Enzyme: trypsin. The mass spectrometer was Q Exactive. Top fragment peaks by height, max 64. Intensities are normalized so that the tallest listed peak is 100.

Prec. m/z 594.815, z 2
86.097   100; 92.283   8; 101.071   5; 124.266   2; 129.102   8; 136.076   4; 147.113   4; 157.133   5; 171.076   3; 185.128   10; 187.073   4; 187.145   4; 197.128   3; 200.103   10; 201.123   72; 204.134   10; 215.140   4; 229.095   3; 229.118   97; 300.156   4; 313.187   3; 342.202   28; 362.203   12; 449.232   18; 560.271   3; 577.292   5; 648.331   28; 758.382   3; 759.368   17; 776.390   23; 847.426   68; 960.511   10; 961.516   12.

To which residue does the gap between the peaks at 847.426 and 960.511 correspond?
Delta = 113.085; match: leucine or isoleucine (L/I) (residue mass 113.084).

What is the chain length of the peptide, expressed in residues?
The peptide has 12 residues.

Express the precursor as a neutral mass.
1187.615 Da, obtained as 2 × (m/z − 1.00728).

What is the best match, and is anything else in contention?
DLIAQAQSGTGK
Certainty: high, 99%
Alternative assignments: n/a

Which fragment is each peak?
86.097,imm L/I
101.071,imm Q
129.102,y1-H2O
147.113,y1
157.133,int(IA-CO)
185.128,int(IA)
200.103,int(AQ)
201.123,a2
204.134,y2
229.118,b2
313.187,int(IAQ)
342.202,b3
362.203,y4
449.232,y5
560.271,y6-NH3
577.292,y6
648.331,y7
758.382,y8-H2O
759.368,y8-NH3
776.390,y8
847.426,y9
960.511,y10
961.516,y10 M+1